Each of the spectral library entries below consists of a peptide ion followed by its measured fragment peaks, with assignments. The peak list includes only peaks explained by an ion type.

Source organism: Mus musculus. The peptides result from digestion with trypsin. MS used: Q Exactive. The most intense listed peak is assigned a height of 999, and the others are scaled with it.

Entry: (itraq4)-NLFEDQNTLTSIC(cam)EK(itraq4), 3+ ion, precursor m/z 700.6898
120.081 94 imm F
145.109 216 whole tag
198.087 117 int. NT-H2O
216.098 96 int. NT
259.152 368 b1
291.215 711 y1
372.236 400 b2
402.247 136 y2-H2O
420.257 278 y2
491.310 180 a3
502.282 237 b3-NH3
519.305 481 b3
580.288 999 y3
648.348 541 b4
693.373 286 y4
763.375 692 b5
780.404 616 y5
863.440 129 y6-H2O
881.453 660 y6
891.433 400 b6
994.537 158 y7
1005.474 212 b7
1088.512 182 b8-H2O
1106.521 85 b8
Confidence: 0.99

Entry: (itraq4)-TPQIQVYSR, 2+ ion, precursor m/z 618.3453
136.076 68 imm Y
145.108 365 whole tag
158.092 49 y1-NH3
175.119 181 y1
198.124 37 int. PQ-CO
218.161 430 a1
226.118 187 int. PQ
245.124 45 y2-NH3
246.157 192 b1
339.202 91 int. PQI
408.187 39 y3-NH3
425.214 61 y3
467.261 90 int. PQIQ
471.269 50 b3
524.282 55 y4
566.331 55 int. PQIQV
652.342 120 y5
765.425 178 y6
876.456 56 y7-NH3
893.485 109 y7
973.513 58 y8-NH3
990.536 999 y8
Confidence: 0.99

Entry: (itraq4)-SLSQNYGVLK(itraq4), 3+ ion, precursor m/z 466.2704
136.076 943 imm Y
145.108 202 whole tag
232.141 141 b1
291.215 909 y1
345.226 229 b2
404.299 999 y2
414.247 279 b3-H2O
432.257 274 b3
503.368 137 y3
532.322 66 a4
542.306 181 b4-H2O
560.317 316 b4
560.389 439 y4
646.365 75 a5
657.333 57 b5-NH3
674.360 513 b5
877.418 71 b7-NH3
894.446 77 b7
Confidence: 0.99

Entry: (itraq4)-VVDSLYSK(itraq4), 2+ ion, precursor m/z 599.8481
136.076 222 imm Y
145.108 888 whole tag
216.182 302 a1
244.177 514 b1
284.124 56 int. VDS-H2O
291.215 648 y1
302.134 86 int. VDS
343.246 145 b2
360.236 55 y2-H2O
378.247 999 y2
458.273 566 b3
523.300 56 y3-H2O
527.295 196 b4-H2O
541.311 775 y3
545.306 317 b4
640.379 172 b5-H2O
654.395 217 y4
658.391 116 b5
741.427 740 y5
856.454 494 y6
955.522 601 y7
Confidence: 0.99

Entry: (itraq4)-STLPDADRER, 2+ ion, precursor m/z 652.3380
145.108 324 whole tag
175.119 999 y1
232.141 175 b1
304.161 210 y2
315.178 179 b2-H2O
333.189 407 b2
418.279 222 a3
443.236 125 y3-NH3
446.272 217 b3
460.262 235 y3
628.316 157 y5-H2O
629.298 128 y5-NH3
684.295 137 int. PDADRE
840.394 182 y7-H2O
841.382 258 y7-NH3
858.405 156 y7
Confidence: 0.99

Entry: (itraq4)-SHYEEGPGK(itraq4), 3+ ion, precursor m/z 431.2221
102.055 137 imm E
110.071 144 imm H
136.076 999 imm Y
145.108 178 whole tag
185.104 49 b2++
223.148 273 y3++
232.140 522 b1
266.635 67 b3++
291.215 363 y1
331.157 91 b4++
341.205 110 a2
348.236 788 y2
351.190 147 b2-H2O
369.200 475 b2
445.289 319 y3
502.310 289 y4
504.269 92 a3
532.263 86 b3
613.342 106 y5-H2O
Confidence: 0.99